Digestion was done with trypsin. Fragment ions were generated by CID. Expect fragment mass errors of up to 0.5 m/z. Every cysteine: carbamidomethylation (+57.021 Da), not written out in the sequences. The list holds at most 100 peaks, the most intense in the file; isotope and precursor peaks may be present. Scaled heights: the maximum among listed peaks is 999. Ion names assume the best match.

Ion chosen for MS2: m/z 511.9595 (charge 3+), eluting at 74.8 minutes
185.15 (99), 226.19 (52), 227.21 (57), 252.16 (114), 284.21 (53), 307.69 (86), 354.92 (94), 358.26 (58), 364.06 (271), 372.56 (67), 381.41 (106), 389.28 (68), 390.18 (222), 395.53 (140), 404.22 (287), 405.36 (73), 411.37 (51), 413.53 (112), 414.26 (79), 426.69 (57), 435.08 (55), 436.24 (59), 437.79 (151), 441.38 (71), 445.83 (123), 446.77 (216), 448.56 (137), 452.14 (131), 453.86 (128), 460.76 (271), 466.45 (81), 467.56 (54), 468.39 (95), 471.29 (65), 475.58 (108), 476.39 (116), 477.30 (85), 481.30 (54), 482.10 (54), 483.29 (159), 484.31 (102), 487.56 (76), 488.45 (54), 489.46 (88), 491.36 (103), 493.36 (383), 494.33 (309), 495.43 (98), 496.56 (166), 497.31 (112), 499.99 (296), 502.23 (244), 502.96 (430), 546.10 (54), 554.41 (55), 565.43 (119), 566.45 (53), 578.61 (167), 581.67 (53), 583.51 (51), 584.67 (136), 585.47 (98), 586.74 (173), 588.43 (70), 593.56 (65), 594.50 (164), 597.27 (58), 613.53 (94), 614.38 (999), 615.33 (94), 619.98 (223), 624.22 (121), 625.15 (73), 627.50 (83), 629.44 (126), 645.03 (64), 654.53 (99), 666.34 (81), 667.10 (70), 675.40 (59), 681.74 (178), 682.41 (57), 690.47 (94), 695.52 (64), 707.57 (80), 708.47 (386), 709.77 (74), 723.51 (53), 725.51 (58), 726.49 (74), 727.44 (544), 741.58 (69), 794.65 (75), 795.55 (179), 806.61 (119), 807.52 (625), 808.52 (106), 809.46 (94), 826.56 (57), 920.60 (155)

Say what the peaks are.
614.38 y(5)
727.44 y(6)
826.56 y(7)
471.29 y(8)++
499.99 y(9)++
613.53 y(11)++
708.47 b(7)
354.92 b(7)++
807.52 b(8)
404.22 b(8)++
920.60 b(9)
460.76 b(9)++
497.31 y(4)-H2O
565.43 a(6)
615.33 y(5) 13C
808.52 b(8) 13C

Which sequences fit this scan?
{"K(+8.01)TANIGDVIVCTVK(+8.01)": "99%"}